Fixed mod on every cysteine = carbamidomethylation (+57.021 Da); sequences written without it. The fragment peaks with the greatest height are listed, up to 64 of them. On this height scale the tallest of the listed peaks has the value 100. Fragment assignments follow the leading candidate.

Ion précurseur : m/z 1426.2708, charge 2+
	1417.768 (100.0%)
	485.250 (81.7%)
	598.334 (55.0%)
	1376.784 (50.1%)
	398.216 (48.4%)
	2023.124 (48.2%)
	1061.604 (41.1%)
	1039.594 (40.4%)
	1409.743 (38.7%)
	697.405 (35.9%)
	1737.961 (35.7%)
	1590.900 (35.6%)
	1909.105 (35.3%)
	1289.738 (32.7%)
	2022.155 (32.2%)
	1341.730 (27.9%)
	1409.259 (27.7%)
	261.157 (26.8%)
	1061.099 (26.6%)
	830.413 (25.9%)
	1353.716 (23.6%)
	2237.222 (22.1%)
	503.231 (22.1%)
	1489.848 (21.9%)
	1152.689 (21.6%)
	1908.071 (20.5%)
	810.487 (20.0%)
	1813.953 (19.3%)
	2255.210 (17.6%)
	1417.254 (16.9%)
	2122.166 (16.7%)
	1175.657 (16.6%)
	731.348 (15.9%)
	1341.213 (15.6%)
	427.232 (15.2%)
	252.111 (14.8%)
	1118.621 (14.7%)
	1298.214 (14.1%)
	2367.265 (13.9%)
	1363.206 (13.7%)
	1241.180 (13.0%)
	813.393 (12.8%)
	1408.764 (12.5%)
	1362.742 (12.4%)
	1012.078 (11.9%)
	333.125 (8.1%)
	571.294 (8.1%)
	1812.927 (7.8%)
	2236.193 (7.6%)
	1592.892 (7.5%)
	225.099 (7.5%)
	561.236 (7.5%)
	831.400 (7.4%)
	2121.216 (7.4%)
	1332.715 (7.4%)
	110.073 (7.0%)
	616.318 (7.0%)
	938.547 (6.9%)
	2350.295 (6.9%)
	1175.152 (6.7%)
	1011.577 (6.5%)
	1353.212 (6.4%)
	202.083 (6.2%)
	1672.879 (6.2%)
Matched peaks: imm H (110.073), int SN (202.083), int SH (225.099), int HN (252.111), y(2)+ (261.157), int SNM (333.125), y(3)+ (398.216), y(4)+ (485.250), b(5)+ (503.231), y(5)+ (598.334), b(6)+ (616.318), y(6)+ (697.405), b(7)+ (731.348), y(7)+ (810.487), b(8)-NH3+ (813.393), b(8)+ (830.413), y(8)+ (938.547), y(18)++ (1011.577), y(18)++ M+1 (1012.078), y(9)+ (1039.594), y(19)++ (1061.099), y(19)++ M+1 (1061.604), y(20)++ (1118.621), y(10)+ (1152.689), y(21)++ (1175.152), y(21)++ M+1 (1175.657), y(11)+ (1289.738), y(24)-NH3++ (1332.715), y(24)++ (1341.213), b(25)++ (1353.212), y(12)+ (1376.784), precursor-H2O++ (1417.254), precursor-NH3++ (1417.768), y(13)+ (1489.848), y(14)+ (1590.900), y(15)+ (1737.961), b(17)+ (1812.927), y(17)+ (1908.071), y(19)+ (2121.216), y(20)+ (2236.193), b(22)+ (2367.265)
Candidate: GISNMLDVNGLFTLSHITQLVLSHNK, firm
Mods: none | Molecular formula: C126H207N35O38S | Mass error: +7.3 ppm | Source protein: Ras suppressor protein 1 (RSU1, Q15404) | Protein positions: 26-51 | Species: Homo sapiens | Precursor neutral mass: 2850.527 Da | Order not fixed by the main ion series: G1-I2, S3-M5, G10-L11

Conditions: Organism(s): Homo sapiens. Digestion enzyme: trypsin. Fragmentation mode: HCD.